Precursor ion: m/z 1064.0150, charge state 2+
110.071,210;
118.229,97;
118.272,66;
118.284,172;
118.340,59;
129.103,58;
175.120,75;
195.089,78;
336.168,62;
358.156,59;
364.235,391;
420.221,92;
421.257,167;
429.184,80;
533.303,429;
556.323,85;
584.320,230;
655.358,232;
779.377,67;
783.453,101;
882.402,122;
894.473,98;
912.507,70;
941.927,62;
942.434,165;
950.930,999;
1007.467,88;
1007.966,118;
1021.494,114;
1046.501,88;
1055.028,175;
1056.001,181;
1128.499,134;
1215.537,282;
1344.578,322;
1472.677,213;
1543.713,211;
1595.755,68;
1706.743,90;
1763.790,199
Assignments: 175.120: y1; 420.221: y4; 533.303: y5; 779.377: y7; 942.434: y8; 1128.499: y10; 1215.537: y11; 1344.578: y12; 1472.677: y13; 1543.713: y14; 1763.790: y16; 882.402: y16 2+; 950.930: y17 2+; 1007.467: y18 2+; 364.235: b3; 421.257: b4; 584.320: b5; 655.358: b6; 783.453: b7; 912.507: b8; 941.927: y17-H2O 2+; 556.323: a5; 195.089: int HG; 110.071: imm(H); 1007.966: y18 2+ iso1
Shortlist:
  LIHGYAKESGEYMDLSTGR, about even, 50%
  IIHGYAKESGEYMDLSTGR, about even, 50%
Observed mass: 2126.015 Da

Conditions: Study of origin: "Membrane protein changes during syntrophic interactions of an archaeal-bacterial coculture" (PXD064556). The study covers Nitratidesulfovibrio vulgaris str. Hildenborough and Methanococcus maripaludis S2. Experimental condition: treatment: monoculture; material: whole cells; medium: CCMA medium, anaerobic, 37 °C; time: stationary phase. Digest: trypsin. Instrument and fragmentation method: Orbitrap Exploris 480, HCD.